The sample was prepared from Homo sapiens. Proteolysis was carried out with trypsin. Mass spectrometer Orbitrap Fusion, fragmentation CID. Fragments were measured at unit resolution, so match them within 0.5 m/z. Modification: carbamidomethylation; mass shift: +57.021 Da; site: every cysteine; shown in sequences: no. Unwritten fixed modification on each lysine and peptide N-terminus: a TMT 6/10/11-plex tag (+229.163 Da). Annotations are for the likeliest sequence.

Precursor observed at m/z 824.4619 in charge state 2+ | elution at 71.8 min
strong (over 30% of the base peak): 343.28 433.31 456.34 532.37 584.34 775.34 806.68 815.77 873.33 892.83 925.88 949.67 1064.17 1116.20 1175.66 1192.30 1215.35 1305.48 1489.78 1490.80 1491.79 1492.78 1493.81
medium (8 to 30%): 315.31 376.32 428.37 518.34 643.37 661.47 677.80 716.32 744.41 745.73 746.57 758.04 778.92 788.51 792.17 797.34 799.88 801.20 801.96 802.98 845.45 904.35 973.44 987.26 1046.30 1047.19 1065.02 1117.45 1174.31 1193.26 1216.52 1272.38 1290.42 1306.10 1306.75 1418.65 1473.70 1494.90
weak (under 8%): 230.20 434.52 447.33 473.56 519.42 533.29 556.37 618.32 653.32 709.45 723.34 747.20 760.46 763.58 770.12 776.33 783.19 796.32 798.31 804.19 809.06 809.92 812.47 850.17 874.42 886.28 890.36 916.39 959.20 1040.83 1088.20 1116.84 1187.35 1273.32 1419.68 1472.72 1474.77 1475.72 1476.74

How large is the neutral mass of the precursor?
That works out to 1646.909 Da: (m/z − 1.00728) × 2.

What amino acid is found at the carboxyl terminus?
It is lysine (K).

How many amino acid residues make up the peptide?
Number of residues: 10.

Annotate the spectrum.
- a_1, 315.31
- b_1, 343.28
- y_1, 376.32
- a_2, 428.37
- y_2, 433.31
- b_2, 456.34
- y_3, 532.37
- y_3 13C, 533.29
- a_3, 556.37
- b_3, 584.34
- y_4-H2O, 643.37
- y_9++, 653.32
- y_4, 661.47
- a_4, 716.32
- b_4, 744.41
- y_5, 775.34
- y_5 13C, 776.33
- precursor-H2O++, 815.77
- b_5, 873.33
- b_5 13C, 874.42
- y_6-H2O, 886.28
- y_6, 904.35
- b_6, 987.26
- y_7-H2O, 1046.30
- y_7, 1064.17
- y_7 13C, 1065.02
- b_7, 1116.20
- y_8, 1192.30
- y_8 13C, 1193.26
- b_8, 1215.35
- b_8 13C, 1216.52
- b_9, 1272.38
- b_9 13C, 1273.32
- y_9, 1305.48

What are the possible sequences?
1. LIQCENEVGK: 0.99

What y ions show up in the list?
y1, y2, y3, y4, y5, y6, y7, y8 and y9.

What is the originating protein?
Nonsense-mediated mRNA decay factor SMG7 (SMG7, Q92540), residues 473 to 482.